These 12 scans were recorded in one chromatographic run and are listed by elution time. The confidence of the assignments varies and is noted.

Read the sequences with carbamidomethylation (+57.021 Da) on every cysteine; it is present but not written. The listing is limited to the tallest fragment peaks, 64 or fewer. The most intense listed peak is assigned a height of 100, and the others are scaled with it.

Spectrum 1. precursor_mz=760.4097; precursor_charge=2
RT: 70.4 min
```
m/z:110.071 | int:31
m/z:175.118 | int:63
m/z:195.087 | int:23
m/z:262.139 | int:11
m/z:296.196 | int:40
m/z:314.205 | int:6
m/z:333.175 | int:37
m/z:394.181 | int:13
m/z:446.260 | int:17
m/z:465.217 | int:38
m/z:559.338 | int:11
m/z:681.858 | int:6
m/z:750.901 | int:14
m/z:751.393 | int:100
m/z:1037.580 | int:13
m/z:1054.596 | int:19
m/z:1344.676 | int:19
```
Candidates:
1. HGQAAPIEALRAER at M+1: 0.90
Share of listed intensity explained: 68% | Neutral mass: 1518.805 Da (M+1 peak)
Peaks accounted for:
110.071  imm H
175.118  y1
195.087  b2
394.181  b4
465.217  b5
750.901  parent-H2O++
751.393  parent-NH3++
1037.580  y9-NH3
1054.596  y9

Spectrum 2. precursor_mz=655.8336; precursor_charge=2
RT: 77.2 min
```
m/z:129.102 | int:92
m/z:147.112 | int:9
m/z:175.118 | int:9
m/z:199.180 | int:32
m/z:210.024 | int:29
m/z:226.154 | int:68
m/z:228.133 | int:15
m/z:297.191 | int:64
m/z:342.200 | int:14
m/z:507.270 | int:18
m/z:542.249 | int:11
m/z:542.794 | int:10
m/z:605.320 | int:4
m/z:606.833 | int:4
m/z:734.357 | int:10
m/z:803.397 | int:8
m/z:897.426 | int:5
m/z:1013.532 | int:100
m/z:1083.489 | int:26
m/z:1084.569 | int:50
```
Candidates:
1. LLDAYEAACRK at M+1: 0.99
Share of listed intensity explained: 35% | Neutral mass: 1309.653 Da (M+1 peak)
Peaks accounted for:
129.102  y1-H2O
147.112  y1
199.180  a2
342.200  b3
542.249  y9++
605.320  y5
734.357  y6
897.426  y7
1083.489  y9

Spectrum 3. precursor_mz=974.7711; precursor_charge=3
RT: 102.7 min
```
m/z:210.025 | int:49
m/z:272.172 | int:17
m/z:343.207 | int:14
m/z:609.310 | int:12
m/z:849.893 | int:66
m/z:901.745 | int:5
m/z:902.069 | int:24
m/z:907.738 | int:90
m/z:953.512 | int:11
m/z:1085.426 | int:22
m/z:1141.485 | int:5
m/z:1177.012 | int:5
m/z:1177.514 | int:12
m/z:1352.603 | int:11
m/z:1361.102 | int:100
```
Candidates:
1. AQPTAVALHTQEADDFDEDEQHEAPR at M+2: 0.60
Neutral mass: 2921.291 Da (M+2 peak)
Peaks accounted for:
272.172  y2
343.207  y3
609.310  y5
907.738  y24+++
1141.485  y19++
1177.012  y20++
1177.514  y20++ 13C
1352.603  y24-NH3++
1361.102  y24++

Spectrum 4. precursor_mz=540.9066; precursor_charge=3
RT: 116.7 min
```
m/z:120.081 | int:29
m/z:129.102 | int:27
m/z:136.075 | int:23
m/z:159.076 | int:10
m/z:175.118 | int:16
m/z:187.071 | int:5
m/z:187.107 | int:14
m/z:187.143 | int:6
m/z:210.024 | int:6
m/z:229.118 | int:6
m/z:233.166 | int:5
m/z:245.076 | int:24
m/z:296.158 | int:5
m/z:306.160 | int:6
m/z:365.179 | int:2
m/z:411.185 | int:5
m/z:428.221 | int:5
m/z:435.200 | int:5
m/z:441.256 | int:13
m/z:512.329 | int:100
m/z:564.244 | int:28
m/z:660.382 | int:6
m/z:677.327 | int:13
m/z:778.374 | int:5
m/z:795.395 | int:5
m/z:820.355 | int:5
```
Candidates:
1. SSMGYTGSATIEEMR at M+1: 0.90
Share of listed intensity explained: 25% | Neutral mass: 1619.698 Da (M+1 peak)
Peaks accounted for:
136.075  imm Y
175.118  y1
306.160  y2
435.200  y3
564.244  y4
677.327  y5
778.374  y6

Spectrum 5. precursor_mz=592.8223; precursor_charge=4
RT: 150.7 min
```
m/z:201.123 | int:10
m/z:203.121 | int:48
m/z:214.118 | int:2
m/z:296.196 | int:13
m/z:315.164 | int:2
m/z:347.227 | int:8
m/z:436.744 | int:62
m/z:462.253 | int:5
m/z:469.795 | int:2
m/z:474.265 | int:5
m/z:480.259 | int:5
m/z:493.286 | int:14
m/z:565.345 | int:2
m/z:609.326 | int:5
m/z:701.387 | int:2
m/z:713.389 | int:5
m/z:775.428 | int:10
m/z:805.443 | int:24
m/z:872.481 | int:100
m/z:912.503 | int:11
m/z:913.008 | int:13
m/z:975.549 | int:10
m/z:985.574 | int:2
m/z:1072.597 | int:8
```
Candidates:
1. MVGGVTPGKGGTTHLGLPVFN(deam)TVK: 0.90
Precursor mass error: -0.8 ppm | Share of listed intensity explained: 36% | Neutral mass: 2367.260 Da
Peaks accounted for:
203.121  a2
214.118  internal-VGG
315.164  internal-GGVT
347.227  y3
462.253  y4
609.326  y5
713.389  y22+++
805.443  y7
912.503  y18++
913.008  y18++ 13C
975.549  y9

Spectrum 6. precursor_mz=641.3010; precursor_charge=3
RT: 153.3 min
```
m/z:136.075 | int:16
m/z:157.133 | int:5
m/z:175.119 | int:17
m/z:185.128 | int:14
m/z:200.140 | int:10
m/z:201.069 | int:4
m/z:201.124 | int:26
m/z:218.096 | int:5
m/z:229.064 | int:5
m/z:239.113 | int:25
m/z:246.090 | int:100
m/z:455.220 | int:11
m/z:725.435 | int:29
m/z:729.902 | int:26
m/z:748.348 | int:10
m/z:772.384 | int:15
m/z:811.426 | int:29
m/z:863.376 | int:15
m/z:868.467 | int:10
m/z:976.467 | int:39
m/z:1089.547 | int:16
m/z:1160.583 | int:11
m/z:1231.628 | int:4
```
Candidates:
1. MNMPSQAAILDAHYMAR at M+2: 0.99
Share of listed intensity explained: 64% | Neutral mass: 1920.881 Da (M+2 peak)
Peaks accounted for:
136.075  imm Y
157.133  internal-AI-CO
175.119  y1
185.128  internal-AI
218.096  a2
229.064  b2-NH3
246.090  b2
455.220  internal-PSQAA
748.348  y6
772.384  y14++
863.376  y7
976.467  y8
1089.547  y9
1160.583  y10
1231.628  y11

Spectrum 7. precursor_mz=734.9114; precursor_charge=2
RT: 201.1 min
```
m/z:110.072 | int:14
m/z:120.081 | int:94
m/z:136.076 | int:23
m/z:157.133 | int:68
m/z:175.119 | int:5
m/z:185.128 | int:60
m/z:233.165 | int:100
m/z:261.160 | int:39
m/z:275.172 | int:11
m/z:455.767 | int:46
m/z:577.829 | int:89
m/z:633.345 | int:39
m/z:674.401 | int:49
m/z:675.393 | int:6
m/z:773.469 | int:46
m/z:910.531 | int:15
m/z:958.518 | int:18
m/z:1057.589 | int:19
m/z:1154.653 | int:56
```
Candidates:
1. AIEPFHVMALLAR at M+1: 0.99
Share of listed intensity explained: 75% | Neutral mass: 1467.808 Da (M+1 peak)
Peaks accounted for:
110.072  imm H
120.081  imm F
157.133  a2
175.119  y1
185.128  b2
455.767  y8++
577.829  y10++
633.345  y11-H2O++
674.401  y6
773.469  y7
910.531  y8
1057.589  y9
1154.653  y10

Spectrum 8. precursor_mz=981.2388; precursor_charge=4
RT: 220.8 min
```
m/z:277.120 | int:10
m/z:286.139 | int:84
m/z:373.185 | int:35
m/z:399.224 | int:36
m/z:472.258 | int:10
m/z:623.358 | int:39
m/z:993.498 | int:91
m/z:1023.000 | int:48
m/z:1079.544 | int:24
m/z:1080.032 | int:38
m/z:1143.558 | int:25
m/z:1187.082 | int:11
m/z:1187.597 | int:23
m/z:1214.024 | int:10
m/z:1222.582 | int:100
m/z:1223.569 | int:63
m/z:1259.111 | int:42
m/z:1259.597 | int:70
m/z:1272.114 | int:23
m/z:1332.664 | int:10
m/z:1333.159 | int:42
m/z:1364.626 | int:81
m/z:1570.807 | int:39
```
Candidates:
1. GGEEIEELAEHGIPFQVVPGITAASGCSAYGGIPLTHR at M+2: 0.60
Neutral mass: 3920.926 Da (M+2 peak)
Peaks accounted for:
373.185  internal-PFQ
472.258  internal-PFQV
623.358  y5
993.498  y20++
1143.558  b22-NH3++
1187.597  b23++
1364.626  b13

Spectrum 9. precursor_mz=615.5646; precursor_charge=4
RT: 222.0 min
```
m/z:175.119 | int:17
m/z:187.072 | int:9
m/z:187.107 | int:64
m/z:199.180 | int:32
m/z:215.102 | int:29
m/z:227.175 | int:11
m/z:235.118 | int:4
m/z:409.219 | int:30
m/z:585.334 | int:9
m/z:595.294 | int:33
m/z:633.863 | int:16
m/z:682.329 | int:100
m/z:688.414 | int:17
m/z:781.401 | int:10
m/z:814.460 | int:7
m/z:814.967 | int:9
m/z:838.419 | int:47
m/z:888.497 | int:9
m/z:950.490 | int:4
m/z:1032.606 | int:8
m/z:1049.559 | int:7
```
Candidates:
1. LLDSGVEHVVVSAGEQGVSWFSR at M+1: 0.90
Share of listed intensity explained: 77% | Neutral mass: 2458.229 Da (M+1 peak)
Peaks accounted for:
175.119  y1
187.072  internal-GE
187.107  internal-VS
199.180  a2
227.175  b2
409.219  y3
595.294  y4
682.329  y5
781.401  y6
838.419  y7
950.490  b9
1049.559  b10

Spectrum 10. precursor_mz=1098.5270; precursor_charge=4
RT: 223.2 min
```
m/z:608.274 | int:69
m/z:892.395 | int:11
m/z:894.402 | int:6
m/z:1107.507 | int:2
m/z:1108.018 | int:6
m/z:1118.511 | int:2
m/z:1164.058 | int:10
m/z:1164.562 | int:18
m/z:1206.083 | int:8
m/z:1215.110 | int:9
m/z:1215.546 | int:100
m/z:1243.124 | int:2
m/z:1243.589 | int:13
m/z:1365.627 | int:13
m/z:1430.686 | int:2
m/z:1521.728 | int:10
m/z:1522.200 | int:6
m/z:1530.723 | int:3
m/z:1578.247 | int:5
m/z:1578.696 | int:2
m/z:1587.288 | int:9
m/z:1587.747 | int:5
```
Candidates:
1. HFSLFFTPQDCADGRPERLLCQALEQGVAQ(deam)DEGWRVR at M+1: 0.25
2. HFSLFFTPQDCADGRPERLLCQALEQ(deam)GVAQDEGWRVR at M+1: 0.15
3. M(ox)STESVATAINEMSATVRDVAHSTSDAADLSKQIHASTTQGR: 0.15
4. HFSLFFTPQDCADGRPERLLCQALEQGVAQDEGWRVR at M+2: 0.15
Neutral mass: 4390.079 Da (M+1 peak)
Peaks accounted for (first sequence):
1365.627  b23-NH3++
1430.686  b24++
1530.723  y13
1587.747  b27++

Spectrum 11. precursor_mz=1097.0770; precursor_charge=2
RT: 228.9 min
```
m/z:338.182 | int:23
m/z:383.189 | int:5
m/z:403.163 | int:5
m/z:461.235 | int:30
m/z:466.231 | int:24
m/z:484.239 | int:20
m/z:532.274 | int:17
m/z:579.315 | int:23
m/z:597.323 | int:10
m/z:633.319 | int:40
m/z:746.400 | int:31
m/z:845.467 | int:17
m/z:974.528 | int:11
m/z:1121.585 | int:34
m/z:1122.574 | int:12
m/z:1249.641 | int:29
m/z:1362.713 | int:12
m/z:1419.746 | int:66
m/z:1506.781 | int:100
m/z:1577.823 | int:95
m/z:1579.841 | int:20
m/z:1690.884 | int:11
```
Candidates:
1. EGITTLASGLQFEVLTAGEGAK at M+1: 0.90
Share of listed intensity explained: 83% | Neutral mass: 2192.139 Da (M+1 peak)
Peaks accounted for:
383.189  b4-H2O
461.235  y5
484.239  b5-H2O
532.274  y6
597.323  b6-H2O
633.319  y7
746.400  y8
845.467  y9
974.528  y10
1121.585  y11
1249.641  y12
1362.713  y13
1419.746  y14
1506.781  y15
1577.823  y16
1690.884  y17

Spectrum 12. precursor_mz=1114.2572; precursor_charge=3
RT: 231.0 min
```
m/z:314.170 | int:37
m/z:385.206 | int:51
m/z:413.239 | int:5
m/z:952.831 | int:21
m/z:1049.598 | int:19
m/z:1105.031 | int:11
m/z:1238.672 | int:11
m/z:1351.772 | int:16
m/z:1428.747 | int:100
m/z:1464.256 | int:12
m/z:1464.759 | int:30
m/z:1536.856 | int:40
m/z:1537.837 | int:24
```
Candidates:
1. VDVVAPCEQIMPTLLHPAAAAAVQGGLEGLGVR at M+1: 0.60
Neutral mass: 3339.750 Da (M+1 peak)
Peaks accounted for:
314.170  b3
385.206  internal-DVVA
413.239  b4
1049.598  y22++
1428.747  y28++
1464.256  y29++
1464.759  y29++ 13C
1536.856  y17

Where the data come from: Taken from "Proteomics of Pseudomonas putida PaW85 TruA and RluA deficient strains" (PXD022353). The biological material was derived from Pseudomonas putida KT2440. Experimental condition: strain: PaW85 (KT2440 isogenic); material: whole cells; genotype: wild type; medium: M9 glucose + casamino acids; time: mid-log phase. Enzyme used for proteolysis: trypsin. What were the spectra measured on? LTQ Orbitrap XL.